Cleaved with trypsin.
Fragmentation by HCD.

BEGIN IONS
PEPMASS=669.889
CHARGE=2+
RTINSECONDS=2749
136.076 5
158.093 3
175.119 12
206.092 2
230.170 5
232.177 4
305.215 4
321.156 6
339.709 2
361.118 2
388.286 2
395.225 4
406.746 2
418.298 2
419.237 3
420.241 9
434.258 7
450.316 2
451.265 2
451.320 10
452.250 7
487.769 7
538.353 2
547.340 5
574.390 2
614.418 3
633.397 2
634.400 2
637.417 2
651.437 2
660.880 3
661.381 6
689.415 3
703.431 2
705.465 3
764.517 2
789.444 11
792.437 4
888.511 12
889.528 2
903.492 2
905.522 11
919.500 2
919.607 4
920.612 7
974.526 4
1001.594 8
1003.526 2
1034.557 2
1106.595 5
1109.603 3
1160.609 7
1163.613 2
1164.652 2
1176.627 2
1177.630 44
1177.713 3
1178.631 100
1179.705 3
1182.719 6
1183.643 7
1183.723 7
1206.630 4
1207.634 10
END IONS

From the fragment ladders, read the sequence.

Given a precursor m/z of 669.889 and a charge of 2+, the neutral mass equals 1337.763 Da.

y series | from C-terminus | start H2O + H+ (19.018):
y1 175.119: +156.101 = R
y3 451.265: +276.146 = a mass that would fit L/I + Y
y ion 792.437: +341.172 = unidentified residues
y ion 905.522: +113.085 = L/I
From the last y ion to the intact peptide (MH+): 433.25 = E with the terminal +304.21

b series read N-terminus first; origin at a proton (1.007):
b1 434.258: +433.251 = E with the terminal +304.21
b2 547.340: +113.082 = L/I
b3 661.381: +114.041 = N
b4 789.444: +128.063 = Q
b5 888.511: +99.067 = V
b6 1001.594: +113.083 = L/I
b7 1164.652: +163.058 = Y
Final b -> MH+ less water: 156.11 = R

Spectrum assigned to [+304.2071]-ELNQVLYR (calc. 1337.763 Da). Note that the steps do not separate L from I.

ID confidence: 99%
Fragment assignments: 136.076: immonium Y; 158.093: y1-NH3; 175.119: y1; 305.215: tag ion; 321.156: y2-NH3; 434.258: b1; 451.265: y3; 547.340: b2; 660.880: prec-H2O^2; 661.381: b3; 789.444: b4; 792.437: y6; 888.511: b5; 905.522: y7; 1001.594: b6; 1164.652: b7